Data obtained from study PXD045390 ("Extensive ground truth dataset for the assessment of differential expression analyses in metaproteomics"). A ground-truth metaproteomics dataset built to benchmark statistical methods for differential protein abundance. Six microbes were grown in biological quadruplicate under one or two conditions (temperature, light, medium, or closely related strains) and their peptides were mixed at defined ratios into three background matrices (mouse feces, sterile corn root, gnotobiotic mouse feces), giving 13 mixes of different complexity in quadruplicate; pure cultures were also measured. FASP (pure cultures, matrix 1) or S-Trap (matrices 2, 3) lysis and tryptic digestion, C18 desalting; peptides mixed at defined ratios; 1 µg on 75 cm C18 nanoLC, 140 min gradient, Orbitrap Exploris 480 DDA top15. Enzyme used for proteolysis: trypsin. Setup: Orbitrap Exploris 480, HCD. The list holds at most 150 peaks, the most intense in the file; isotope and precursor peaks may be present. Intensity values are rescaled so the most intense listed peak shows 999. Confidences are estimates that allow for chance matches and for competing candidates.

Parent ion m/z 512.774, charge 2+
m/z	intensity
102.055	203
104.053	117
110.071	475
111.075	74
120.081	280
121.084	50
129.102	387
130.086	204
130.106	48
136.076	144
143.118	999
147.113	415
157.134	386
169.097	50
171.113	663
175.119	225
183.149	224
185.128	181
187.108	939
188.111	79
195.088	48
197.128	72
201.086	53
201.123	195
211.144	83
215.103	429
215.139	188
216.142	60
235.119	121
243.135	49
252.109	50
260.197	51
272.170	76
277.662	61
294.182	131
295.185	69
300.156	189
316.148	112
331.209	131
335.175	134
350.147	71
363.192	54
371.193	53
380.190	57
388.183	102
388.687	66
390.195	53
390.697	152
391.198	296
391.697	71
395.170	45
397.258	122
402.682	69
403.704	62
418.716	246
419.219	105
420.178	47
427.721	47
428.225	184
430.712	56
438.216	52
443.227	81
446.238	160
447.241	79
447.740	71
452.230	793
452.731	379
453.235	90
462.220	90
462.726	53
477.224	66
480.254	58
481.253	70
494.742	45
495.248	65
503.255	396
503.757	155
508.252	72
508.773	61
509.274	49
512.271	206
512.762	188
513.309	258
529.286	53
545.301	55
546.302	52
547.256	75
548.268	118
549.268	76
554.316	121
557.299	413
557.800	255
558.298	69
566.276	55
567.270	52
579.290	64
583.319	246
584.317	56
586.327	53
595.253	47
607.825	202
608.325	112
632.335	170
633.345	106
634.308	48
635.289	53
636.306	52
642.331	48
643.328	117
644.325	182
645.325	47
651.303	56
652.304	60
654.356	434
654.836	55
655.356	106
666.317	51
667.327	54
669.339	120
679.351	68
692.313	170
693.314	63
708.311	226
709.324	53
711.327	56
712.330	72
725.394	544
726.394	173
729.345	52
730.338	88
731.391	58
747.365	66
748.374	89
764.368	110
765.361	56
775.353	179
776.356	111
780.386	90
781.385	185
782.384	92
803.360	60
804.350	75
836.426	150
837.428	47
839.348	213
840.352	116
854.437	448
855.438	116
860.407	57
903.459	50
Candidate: GLEAAAN[Deamidated]HIK - 98%
Modifications: deamidation on N7 | Molecular formula: C44H73N13O15 | Explained intensity: 31% | Bonds covered: 7 of 9 | Order not shown by the fragments: G1-L2, A6-N7
Interpreted peaks:
102.06: imm(E)
110.07: imm(H)
111.08: imm(H) iso1
129.10: y1-H2O
130.09: y1-NH3
130.11: y1-H2O iso1
143.12: a2
147.11: y1
171.11: b2
260.20: y2
300.16: b3
371.19: b4
395.17: int. AAN[Deamidated]H
397.26: y3
418.72: y8-H2O(2+)
419.22: y8-H2O(2+) iso1
427.72: y8(2+)
430.71: b9-H2O(2+)
583.32: y5
584.32: y5 iso1
654.36: y6
655.36: y6 iso1
725.39: y7
726.39: y7 iso1
836.43: y8-H2O
837.43: y8-H2O iso1
854.44: y8
855.44: y8 iso1